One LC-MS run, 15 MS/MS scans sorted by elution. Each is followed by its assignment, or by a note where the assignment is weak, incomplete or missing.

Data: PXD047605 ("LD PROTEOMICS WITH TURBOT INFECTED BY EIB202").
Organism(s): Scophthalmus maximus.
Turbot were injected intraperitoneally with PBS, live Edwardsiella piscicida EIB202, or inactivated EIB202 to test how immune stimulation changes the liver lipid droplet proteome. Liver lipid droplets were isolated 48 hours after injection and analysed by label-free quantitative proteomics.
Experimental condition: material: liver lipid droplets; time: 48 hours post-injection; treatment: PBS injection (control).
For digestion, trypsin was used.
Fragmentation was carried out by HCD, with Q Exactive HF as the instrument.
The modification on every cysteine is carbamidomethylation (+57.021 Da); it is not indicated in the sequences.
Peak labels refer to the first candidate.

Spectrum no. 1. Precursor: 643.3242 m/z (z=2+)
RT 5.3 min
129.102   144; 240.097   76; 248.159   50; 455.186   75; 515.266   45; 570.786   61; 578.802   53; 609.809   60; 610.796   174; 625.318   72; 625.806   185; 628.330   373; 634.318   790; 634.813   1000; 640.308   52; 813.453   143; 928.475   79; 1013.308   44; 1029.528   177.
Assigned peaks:
y(1)-18	129.102
b(2)-17	240.097
y(2)	248.159
b(4)-18	455.186
y(10)^2+	515.266
y(11)-17^2+	570.786
y(6)	628.330
parent-18^2+	634.318
parent-17^2+	634.813
b(6)-18	640.308
y(8)	813.453
y(9)	928.475
y(10)	1029.528
Proposed peptide: QQTDGKPGPETK
Reliability: 0.90
Modified residues: none
Chemical formula: C53H88N16O21
Monoisotopic mass: 1284.6310 Da
Measured neutral mass: 1284.634 Da
Order not fixed by the main ion series: G5-K6, P7-E10, T11-K12

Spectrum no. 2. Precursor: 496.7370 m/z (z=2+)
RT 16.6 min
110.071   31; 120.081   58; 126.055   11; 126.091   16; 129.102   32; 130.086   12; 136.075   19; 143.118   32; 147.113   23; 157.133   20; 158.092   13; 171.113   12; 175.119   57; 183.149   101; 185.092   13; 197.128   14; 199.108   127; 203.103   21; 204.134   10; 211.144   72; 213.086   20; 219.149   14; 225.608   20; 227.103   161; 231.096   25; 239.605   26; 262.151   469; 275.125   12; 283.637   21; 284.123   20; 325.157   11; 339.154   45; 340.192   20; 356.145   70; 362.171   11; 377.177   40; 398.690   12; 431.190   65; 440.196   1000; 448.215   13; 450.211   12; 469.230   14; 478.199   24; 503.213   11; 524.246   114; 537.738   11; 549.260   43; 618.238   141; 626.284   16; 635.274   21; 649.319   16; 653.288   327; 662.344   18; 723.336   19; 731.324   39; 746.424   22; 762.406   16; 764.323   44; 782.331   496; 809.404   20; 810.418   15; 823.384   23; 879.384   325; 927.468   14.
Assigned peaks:
imm(F)	120.081
y(1)-17	158.092
y(1)	175.119
a(2)	183.149
internal PE-28	199.108
b(2)	211.144
internal PE	227.103
y(2)	262.151
internal PEE	356.145
y(3)	377.177
y(7)-18^2+	431.190
y(7)^2+	440.196
b(4)	469.230
internal PEEF	503.213
y(4)	524.246
internal PEEFD	618.238
y(5)-18	635.274
y(5)	653.288
b(6)	731.324
y(6)-18	764.323
y(6)	782.331
y(7)	879.384
Proposed peptide: LPEEFDSR
Reliability: 0.99
Modified residues: none
Chemical formula: C43H65N11O16
Monoisotopic mass: 991.4611 Da
Measured neutral mass: 991.459 Da
Order not fixed by the main ion series: none

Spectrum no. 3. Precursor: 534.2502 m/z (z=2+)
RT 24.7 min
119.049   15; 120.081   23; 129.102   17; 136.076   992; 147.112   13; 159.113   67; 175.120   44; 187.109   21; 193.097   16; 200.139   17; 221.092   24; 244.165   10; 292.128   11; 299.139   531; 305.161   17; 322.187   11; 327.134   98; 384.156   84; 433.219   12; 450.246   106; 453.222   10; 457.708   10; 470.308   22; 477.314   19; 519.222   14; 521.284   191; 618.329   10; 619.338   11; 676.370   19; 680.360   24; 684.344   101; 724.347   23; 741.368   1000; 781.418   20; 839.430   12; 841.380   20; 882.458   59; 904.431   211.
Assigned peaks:
imm(F)	120.081
imm(Y)	136.076
y(1)	175.120
internal YG-28	193.097
internal YG	221.092
internal GYA	292.128
a(2)	299.139
y(2)-17	305.161
y(2)	322.187
b(2)	327.134
b(3)	384.156
y(4)-17	433.219
y(4)	450.246
y(5)	521.284
y(6)	684.344
y(7)-17	724.347
y(7)	741.368
y(8)	904.431
Proposed peptide: YYGYAGAFR
Reliability: 0.99
Modified residues: none
Chemical formula: C52H66N12O13
Monoisotopic mass: 1066.4872 Da
Measured neutral mass: 1066.486 Da
Order not fixed by the main ion series: G6-A7

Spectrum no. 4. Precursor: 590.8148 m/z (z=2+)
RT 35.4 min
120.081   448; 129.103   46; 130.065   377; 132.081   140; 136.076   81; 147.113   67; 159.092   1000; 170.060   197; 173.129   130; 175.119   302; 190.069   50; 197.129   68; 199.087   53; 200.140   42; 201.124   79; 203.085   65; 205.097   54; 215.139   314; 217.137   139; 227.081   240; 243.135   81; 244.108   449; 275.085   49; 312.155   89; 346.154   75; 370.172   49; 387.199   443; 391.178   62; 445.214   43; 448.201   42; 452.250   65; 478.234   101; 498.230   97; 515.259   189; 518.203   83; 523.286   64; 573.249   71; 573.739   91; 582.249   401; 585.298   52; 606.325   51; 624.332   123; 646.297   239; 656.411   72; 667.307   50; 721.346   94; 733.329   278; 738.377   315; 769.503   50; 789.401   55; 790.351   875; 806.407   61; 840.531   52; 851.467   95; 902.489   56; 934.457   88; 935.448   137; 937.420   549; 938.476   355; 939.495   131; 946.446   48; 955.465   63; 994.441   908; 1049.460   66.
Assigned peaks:
imm(F)	120.081
y(1)-18	129.103
y(1)	147.113
y(2)-18	200.140
y(2)-17	201.124
a(2)	215.139
b(2)	243.135
b(3)-18	312.155
y(4)	452.250
y(5)	523.286
y(6)-18	606.325
y(6)	624.332
y(7)-17	721.346
y(7)	738.377
y(8)	851.467
y(9)	938.476
b(9)-17	946.446
Proposed peptide: ELSLNTASFAK
Reliability: 0.99
Modified residues: none
Chemical formula: C52H85N13O18
Monoisotopic mass: 1179.6136 Da
Measured neutral mass: 1179.615 Da
Order not fixed by the main ion series: E1-L2, S8-A10
Another precursor seems to contribute: WGFGSMQPDR (2+, m/z 590.76): y(1) 175.119, b(2) 244.108, y(3) 387.199, b(3) 391.178, y(4) 515.259, y(5) 646.297, y(6) 733.329, y(7) 790.351, y(8) 937.420, y(9) 994.441

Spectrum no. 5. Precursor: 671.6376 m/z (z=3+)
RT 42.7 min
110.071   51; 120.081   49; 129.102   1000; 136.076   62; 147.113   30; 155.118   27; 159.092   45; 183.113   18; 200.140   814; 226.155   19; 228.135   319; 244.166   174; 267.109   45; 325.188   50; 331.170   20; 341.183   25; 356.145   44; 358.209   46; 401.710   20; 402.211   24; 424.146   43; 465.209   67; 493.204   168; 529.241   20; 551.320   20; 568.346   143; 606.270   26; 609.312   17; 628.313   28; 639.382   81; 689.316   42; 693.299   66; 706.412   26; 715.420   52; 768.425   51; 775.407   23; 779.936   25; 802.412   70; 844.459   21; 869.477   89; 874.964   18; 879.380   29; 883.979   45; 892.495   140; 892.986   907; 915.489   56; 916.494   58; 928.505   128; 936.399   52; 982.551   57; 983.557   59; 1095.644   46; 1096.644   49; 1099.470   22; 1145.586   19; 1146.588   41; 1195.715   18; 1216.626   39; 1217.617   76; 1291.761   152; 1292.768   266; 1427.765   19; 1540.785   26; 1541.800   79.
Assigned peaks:
imm(Y)	136.076
imm(W)	159.092
b(5)	529.241
y(5)	606.270
b(6)	628.313
y(6)	693.299
y(7)	879.380
y(8)	936.399
y(9)	1099.470
Proposed peptide: SPCALVASQYGWSGNMER
Reliability: 0.90
Modified residues: only the fixed ones
Chemical formula: C85H129N25O28S2
Monoisotopic mass: 2011.8880 Da
Measured neutral mass: 2011.891 Da
Order not fixed by the main ion series: S1-L5, A7-Q9, G14-R18

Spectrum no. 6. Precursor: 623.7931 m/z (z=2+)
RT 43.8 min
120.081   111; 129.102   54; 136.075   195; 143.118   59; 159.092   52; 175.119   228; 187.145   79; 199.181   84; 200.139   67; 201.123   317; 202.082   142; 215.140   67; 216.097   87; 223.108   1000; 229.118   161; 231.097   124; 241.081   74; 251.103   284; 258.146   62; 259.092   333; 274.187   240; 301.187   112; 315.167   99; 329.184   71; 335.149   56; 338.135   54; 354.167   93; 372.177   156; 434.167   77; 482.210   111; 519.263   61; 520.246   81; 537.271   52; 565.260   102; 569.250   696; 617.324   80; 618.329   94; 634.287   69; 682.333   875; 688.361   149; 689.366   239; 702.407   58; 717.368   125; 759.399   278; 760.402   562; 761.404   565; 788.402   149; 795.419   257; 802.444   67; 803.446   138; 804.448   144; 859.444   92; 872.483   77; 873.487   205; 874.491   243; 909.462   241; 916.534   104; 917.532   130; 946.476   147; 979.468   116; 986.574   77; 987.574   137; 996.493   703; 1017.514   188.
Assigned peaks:
imm(F)	120.081
imm(Y)	136.075
y(1)	175.119
internal LS	201.123
internal SN	202.082
a(2)	223.108
b(2)	251.103
internal SNL	315.167
y(2)	335.149
b(3)	338.135
b(4)-18	434.167
a(5)	537.271
b(5)	565.260
y(4)	569.250
y(5)	682.333
y(6)	795.419
y(7)	909.462
y(8)-17	979.468
y(8)	996.493
Proposed peptide: SYSNLLSFCR
Reliability: 0.90
Modified residues: only the fixed ones
Chemical formula: C54H83N15O17S
Monoisotopic mass: 1245.5812 Da
Measured neutral mass: 1245.572 Da
Order not fixed by the main ion series: S1-Y2, S7-F8

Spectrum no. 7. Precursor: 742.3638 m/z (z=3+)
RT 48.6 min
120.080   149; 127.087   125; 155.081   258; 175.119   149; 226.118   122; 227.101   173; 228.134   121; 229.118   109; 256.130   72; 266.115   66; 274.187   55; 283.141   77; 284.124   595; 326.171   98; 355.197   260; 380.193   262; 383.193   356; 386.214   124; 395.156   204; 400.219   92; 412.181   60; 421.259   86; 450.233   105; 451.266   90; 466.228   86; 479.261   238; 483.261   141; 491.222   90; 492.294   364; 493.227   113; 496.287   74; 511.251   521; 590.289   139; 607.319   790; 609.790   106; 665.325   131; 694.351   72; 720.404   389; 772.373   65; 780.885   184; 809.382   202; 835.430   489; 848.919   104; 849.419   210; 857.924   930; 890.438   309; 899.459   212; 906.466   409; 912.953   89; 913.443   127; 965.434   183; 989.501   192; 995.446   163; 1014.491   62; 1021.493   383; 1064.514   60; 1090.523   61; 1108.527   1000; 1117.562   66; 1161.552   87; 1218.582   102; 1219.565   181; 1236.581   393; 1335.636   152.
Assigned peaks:
imm(F)	120.080
a(2)	127.087
b(2)	155.081
y(1)	175.119
internal QP	226.118
internal PE	227.101
internal VQ	228.134
internal EV	229.118
a(3)	256.130
b(3)-18	266.115
y(2)	274.187
internal QPG	283.141
b(3)	284.124
internal PEV	326.171
a(4)	355.197
b(4)	383.193
y(3)	421.259
internal PGPQV	479.261
y(4)	492.294
b(5)	511.251
b(6)-18	590.289
y(5)	607.319
y(11)-18^2+	609.790
b(7)	665.325
y(6)	720.404
y(14)-17^2+	772.373
y(14)^2+	780.885
y(7)	835.430
y(16)-18^2+	848.919
y(16)-18^2+ 13C	849.419
y(16)^2+	857.924
b(9)	890.438
y(8)	906.466
y(17)-18^2+	912.953
y(17)-17^2+	913.443
b(10)	989.501
y(9)	1021.493
y(10)-18	1090.523
y(10)	1108.527
b(11)	1117.562
y(11)-18	1218.582
y(11)-17	1219.565
y(11)	1236.581
Proposed peptide: GPEVQPGPQVQSDADIDAFVR
Reliability: 0.99
Modified residues: none
Chemical formula: C96H149N27O34
Monoisotopic mass: 2224.0760 Da
Measured neutral mass: 2224.070 Da
Order not fixed by the main ion series: G1-P2, P6-G7, P8-Q9
Another precursor seems to contribute: HELGVADDGAVFDPSTLDPNR (3+, m/z 742.35): b(3) 380.193, y(3) 386.214, y(8) 899.459, b(10) 965.434, y(10) 1161.552

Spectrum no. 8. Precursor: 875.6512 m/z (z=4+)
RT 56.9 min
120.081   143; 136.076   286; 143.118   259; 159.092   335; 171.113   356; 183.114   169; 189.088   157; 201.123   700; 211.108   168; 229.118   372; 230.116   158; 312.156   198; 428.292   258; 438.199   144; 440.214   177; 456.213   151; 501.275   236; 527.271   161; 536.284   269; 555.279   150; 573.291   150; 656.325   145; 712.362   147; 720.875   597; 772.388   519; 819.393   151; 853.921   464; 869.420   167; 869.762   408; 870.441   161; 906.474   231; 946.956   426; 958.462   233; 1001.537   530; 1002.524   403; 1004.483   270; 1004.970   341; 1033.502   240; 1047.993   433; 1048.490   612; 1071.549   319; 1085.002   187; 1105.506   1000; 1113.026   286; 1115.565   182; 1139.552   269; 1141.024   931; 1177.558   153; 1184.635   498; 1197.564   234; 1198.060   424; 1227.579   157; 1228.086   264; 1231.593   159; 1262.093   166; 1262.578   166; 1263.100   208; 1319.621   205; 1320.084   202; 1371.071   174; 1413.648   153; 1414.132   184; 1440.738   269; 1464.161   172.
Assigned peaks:
imm(Y)	136.076
imm(W)	159.092
internal TS	189.088
a(2)	201.123
b(2)-18	211.108
b(2)	229.118
b(3)-18	312.156
b(5)-18	456.213
y(4)	536.284
b(6)-18	555.279
b(6)	573.291
b(7)-18	656.325
y(12)^2+	772.388
y(13)^2+	853.921
y(14)^2+	946.956
y(15)^2+	1004.483
y(16)^2+	1047.993
y(16)^2+ 13C	1048.490
y(17)^2+	1105.506
y(9)	1139.552
y(18)^2+	1141.024
y(19)^2+	1197.564
y(19)^2+ 13C	1198.060
y(20)^2+	1262.093
y(21)^2+	1319.621
y(23)^2+	1413.648
y(24)^2+	1464.161
Proposed peptide: EVTSGVTSTDELADSDWYYQIHSHLEYTPR
Reliability: 0.99
Modified residues: none
Chemical formula: C154H223N39O55
Monoisotopic mass: 3498.5852 Da
Measured neutral mass: 3498.576 Da
Order not fixed by the main ion series: E1-V2, T3-V6, S8-T9, Y19-I21, H22-E26, Y27-R30

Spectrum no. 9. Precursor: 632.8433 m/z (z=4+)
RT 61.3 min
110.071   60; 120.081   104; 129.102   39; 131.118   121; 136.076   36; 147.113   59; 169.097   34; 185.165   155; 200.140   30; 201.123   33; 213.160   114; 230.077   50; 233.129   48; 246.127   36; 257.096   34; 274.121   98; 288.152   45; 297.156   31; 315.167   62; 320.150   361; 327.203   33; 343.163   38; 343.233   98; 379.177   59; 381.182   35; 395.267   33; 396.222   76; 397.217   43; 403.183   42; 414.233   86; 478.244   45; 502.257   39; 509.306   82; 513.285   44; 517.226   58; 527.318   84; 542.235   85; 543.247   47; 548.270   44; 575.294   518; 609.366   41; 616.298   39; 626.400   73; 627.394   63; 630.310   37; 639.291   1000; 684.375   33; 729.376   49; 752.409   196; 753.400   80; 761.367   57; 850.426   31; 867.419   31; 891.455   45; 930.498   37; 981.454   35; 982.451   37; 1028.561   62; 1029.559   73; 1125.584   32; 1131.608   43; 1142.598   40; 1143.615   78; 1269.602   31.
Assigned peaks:
imm(H)	110.071
y(1)-18	129.102
y(1)	147.113
a(2)	246.127
b(2)	274.121
y(3)	343.233
y(12)^2+	684.375
b(20)^3+	729.376
y(21)^3+	752.409
y(10)	1131.608
Proposed peptide: ICPALDHAALVHVNSMLETIPVK
Reliability: 0.60
Measured neutral mass: 2527.344 Da
Another precursor seems to contribute: VLNSIVSSLDNIPYGM(ox)R (3+, m/z 632.00): b(2) 213.160, b(3) 327.203, y(3) 379.177, b(4) 414.233, b(5) 527.318, y(4) 542.235, y(5) 639.291, b(10) 1028.561, b(11) 1142.598

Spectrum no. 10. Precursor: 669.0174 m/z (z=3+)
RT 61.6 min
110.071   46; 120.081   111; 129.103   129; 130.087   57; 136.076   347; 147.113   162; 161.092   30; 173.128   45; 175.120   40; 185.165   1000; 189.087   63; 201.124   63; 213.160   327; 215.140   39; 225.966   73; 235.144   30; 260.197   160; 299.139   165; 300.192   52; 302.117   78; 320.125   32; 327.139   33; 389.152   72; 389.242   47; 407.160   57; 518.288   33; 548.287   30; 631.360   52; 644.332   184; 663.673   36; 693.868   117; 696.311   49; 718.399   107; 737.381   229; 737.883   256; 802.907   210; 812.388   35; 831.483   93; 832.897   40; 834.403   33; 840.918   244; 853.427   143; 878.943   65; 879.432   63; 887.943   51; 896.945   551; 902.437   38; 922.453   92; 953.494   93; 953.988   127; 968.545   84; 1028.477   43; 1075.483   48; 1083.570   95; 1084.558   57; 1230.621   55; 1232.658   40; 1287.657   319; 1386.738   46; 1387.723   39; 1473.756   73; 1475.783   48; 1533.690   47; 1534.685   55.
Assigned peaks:
imm(H)	110.071
imm(F)	120.081
y(1)-18	129.103
y(1)-17	130.087
y(1)	147.113
internal ST-28	161.092
internal LS-28	173.128
a(2)	185.165
internal ST	189.087
internal LS	201.124
b(2)	213.160
y(2)	260.197
b(3)	300.192
internal STM-18	302.117
internal STM	320.125
y(3)	389.242
internal STMS	407.160
y(4)	518.288
y(5)	631.360
b(12)^2+	644.332
y(12)^2+	693.868
y(6)	718.399
y(13)^2+	737.381
y(13)^2+ 13C	737.883
y(14)^2+	802.907
y(7)	831.483
y(15)^2+	853.427
y(16)-18^2+	887.943
y(16)^2+	896.945
y(17)^2+	953.494
y(17)^2+ 13C	953.988
y(8)	968.545
y(9)	1083.570
y(10)	1230.621
b(12)	1287.657
y(12)	1386.738
y(13)	1473.756
Proposed peptide: VLSTMSVGFDHLSLEELK
Reliability: 0.99
Modified residues: none
Chemical formula: C89H145N21O29S
Monoisotopic mass: 2004.0238 Da
Measured neutral mass: 2004.030 Da
Order not fixed by the main ion series: V7-G8

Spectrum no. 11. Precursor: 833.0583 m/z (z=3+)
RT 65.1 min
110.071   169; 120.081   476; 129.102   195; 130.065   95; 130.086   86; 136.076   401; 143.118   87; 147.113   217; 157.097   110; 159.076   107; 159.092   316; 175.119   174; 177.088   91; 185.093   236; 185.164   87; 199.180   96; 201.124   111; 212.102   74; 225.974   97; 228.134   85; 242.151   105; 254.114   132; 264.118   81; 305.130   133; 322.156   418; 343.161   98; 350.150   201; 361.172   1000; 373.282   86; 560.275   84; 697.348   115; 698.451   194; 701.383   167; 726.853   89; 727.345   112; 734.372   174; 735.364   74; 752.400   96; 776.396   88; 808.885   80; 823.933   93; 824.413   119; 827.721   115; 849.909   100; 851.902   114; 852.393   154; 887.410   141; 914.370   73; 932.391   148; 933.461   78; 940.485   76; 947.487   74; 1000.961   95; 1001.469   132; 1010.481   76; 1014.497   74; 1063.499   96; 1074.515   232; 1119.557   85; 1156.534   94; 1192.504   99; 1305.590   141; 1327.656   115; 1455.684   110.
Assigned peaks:
imm(H)	110.071
imm(F)	120.081
y(1)-18	129.102
y(1)-17	130.086
imm(Y)	136.076
y(1)	147.113
imm(W)	159.092
internal GGL	228.134
internal GLA	242.151
a(2)	322.156
b(2)	350.150
y(3)	373.282
y(6)	698.451
y(15)^2+	851.902
y(16)^2+	887.410
y(19)^2+	1000.961
y(19)^2+ 13C	1001.469
y(20)^2+	1074.515
y(11)	1327.656
y(13)	1455.684
Proposed peptide: WYFGGLASCGAACCTHPLDLIK
Reliability: 0.90
Modified residues: only the fixed ones
Chemical formula: C111H165N29O31S3
Monoisotopic mass: 2496.1388 Da
Measured neutral mass: 2496.153 Da
Order not fixed by the main ion series: W1-Y2, G4-L6, S8-C9, G10-A11, A12-H16, P17-D19

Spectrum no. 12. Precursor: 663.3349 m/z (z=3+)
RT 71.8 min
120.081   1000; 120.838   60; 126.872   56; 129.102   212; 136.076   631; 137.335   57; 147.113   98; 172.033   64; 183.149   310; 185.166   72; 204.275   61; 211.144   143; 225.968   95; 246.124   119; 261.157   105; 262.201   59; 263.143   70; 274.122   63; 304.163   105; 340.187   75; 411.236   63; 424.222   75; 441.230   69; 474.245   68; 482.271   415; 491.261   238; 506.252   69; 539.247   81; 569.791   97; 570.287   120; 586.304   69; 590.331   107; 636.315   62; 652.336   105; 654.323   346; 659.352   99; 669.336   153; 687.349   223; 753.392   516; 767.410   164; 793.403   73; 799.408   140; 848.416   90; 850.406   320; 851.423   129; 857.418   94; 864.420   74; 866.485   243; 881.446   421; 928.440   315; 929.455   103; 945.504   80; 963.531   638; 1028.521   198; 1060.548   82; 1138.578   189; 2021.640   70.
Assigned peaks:
imm(F)	120.081
y(1)-18	129.102
imm(Y)	136.076
y(1)	147.113
y(2)	261.157
internal PIE	340.187
y(3)	424.222
y(4)	539.247
y(9)^2+	569.791
b(6)	586.304
y(5)	652.336
a(7)	659.352
b(7)-18	669.336
b(7)	687.349
y(6)	799.408
b(8)	850.406
y(7)	928.440
b(9)-18	929.455
b(10)	1060.548
y(9)	1138.578
Proposed peptide: VPGFGQTYPIEFLDYNK
Reliability: 0.99
Modified residues: none
Chemical formula: C95H134N20O27
Monoisotopic mass: 1986.9727 Da
Measured neutral mass: 1986.983 Da
Order not fixed by the main ion series: V1-Q6, P9-I10

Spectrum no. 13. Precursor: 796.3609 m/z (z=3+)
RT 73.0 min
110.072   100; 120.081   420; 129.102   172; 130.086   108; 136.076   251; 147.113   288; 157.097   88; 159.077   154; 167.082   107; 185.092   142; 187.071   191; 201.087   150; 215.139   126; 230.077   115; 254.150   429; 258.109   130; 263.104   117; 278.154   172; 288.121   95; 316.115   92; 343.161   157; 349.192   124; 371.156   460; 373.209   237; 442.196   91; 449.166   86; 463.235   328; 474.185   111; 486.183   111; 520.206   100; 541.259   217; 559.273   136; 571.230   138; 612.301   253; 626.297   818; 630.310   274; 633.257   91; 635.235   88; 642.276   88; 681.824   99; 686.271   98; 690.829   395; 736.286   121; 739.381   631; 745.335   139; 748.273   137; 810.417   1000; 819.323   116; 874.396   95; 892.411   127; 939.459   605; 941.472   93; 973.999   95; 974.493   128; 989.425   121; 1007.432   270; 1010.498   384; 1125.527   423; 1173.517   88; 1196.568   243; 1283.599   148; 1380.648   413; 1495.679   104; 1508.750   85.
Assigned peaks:
imm(F)	120.081
y(1)-18	129.102
y(1)-17	130.086
imm(Y)	136.076
y(1)	147.113
internal PS-28	157.097
b(2)	159.077
internal PS-18	167.082
internal PS	185.092
internal DA	187.071
internal AE	201.087
internal TI	215.139
b(3)-18	254.150
internal DAA	258.109
internal DF	263.104
y(2)	278.154
internal TDA	288.121
internal DAE	316.115
y(3)	349.192
internal DPSA	371.156
b(4)	373.209
internal PSADA	442.196
internal ADFD	449.166
y(4)	463.235
b(6)-18	541.259
b(6)	559.273
b(7)-18	612.301
y(5)	626.297
b(7)	630.310
y(13)-18^2+	681.824
y(13)^2+	690.829
y(6)	739.381
b(8)	745.335
y(7)	810.417
b(9)-18	874.396
b(9)	892.411
y(8)	939.459
b(10)-18	989.425
b(10)	1007.432
y(9)	1010.498
y(10)	1125.527
b(12)-18	1173.517
y(11)	1196.568
y(12)	1283.599
y(13)	1380.648
y(14)	1495.679
Proposed peptide: GTITDAADFDPSADAEALYNAMK
Reliability: 0.99
Modified residues: none
Chemical formula: C102H155N25O39S
Monoisotopic mass: 2386.0635 Da
Measured neutral mass: 2386.061 Da
Order not fixed by the main ion series: G1-T2, I3-T4, D5-A6

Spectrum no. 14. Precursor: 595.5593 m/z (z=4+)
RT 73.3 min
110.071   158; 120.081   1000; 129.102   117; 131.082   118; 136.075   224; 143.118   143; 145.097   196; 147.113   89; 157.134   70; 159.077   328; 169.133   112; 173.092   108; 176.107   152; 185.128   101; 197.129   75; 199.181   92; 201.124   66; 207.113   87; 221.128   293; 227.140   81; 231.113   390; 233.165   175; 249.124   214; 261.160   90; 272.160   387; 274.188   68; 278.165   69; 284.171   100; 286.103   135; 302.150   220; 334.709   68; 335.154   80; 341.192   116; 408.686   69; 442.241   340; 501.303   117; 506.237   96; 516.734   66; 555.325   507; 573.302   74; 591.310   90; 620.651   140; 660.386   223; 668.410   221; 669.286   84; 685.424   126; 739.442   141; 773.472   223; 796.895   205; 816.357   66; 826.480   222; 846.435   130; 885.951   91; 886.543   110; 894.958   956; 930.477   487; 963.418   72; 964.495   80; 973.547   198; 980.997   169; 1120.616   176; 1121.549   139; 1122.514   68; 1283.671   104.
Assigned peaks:
imm(H)	110.071
imm(F)	120.081
y(1)-18	129.102
a(2)	131.082
imm(Y)	136.075
internal TA-28	145.097
y(1)	147.113
internal AI-28	157.134
b(2)	159.077
internal PV-28	169.133
internal TA	173.092
internal AI	185.128
internal PV	197.129
internal FT-28	221.128
internal FT-18	231.113
internal IF-28	233.165
internal FT	249.124
internal IF	261.160
b(3)	272.160
y(5)^2+	278.165
y(2)	284.171
y(6)^2+	334.709
y(3)	341.192
y(4)	442.241
internal PVDGH	506.237
y(5)	555.325
b(6)-18	573.302
b(6)	591.310
y(17)^3+	620.651
y(6)	668.410
y(7)	739.442
y(14)^2+	796.895
y(8)	826.480
y(15)^2+	846.435
y(16)-18^2+	885.951
y(16)^2+	894.958
y(17)^2+	930.477
y(9)	973.547
y(18)^2+	980.997
y(10)	1120.616
y(11)	1283.671
Proposed peptide: TGIFTAPVDGHYFFSAILTGHK
Reliability: 0.99
Modified residues: none
Chemical formula: C113H163N27O30
Monoisotopic mass: 2378.2059 Da
Measured neutral mass: 2378.208 Da
Order not fixed by the main ion series: T1-G2, D9-H11

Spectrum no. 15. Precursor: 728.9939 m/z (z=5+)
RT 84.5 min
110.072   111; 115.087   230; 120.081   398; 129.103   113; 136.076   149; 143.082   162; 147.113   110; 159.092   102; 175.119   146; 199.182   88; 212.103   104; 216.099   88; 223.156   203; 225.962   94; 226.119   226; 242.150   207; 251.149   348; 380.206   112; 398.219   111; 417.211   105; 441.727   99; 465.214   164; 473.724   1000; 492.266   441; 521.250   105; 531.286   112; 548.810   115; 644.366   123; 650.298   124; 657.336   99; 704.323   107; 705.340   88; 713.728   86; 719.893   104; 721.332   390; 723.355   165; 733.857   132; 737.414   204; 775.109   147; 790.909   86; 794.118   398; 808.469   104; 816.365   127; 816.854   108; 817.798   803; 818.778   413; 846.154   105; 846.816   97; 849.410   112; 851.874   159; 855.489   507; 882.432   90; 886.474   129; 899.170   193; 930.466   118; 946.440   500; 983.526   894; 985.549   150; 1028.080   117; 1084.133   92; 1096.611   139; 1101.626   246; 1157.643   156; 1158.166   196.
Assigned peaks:
imm(H)	110.072
imm(F)	120.081
y(1)	175.119
internal PN	212.103
a(2)	223.156
internal PQ	226.119
internal ALG	242.150
b(2)	251.149
b(3)-18	380.206
b(3)	398.219
y(8)-64^2+	441.727
y(8)-17^2+	465.214
y(8)^2+	473.724
y(4)	521.250
y(5)	650.298
y(6)-64	657.336
b(19)^3+	713.728
y(6)	721.332
b(20)^3+	737.414
b(21)^3+	775.109
b(22)^3+	794.118
b(23)^3+	817.798
b(24)^3+	855.489
b(25)^3+	899.170
y(8)	946.440
b(20)-18^2+	1096.611
Proposed peptide: HIFPPNLERPTLAVVGFIHALGAIMPQAEM(ox)QAR
Reliability: 0.90
Modified residues: oxidation on M30
Chemical formula: C165H262N46O43S2
Monoisotopic mass: 3639.9170 Da
Measured neutral mass: 3639.933 Da
Order not fixed by the main ion series: H1-I2, P4-H19, P26-Q27, M30-A32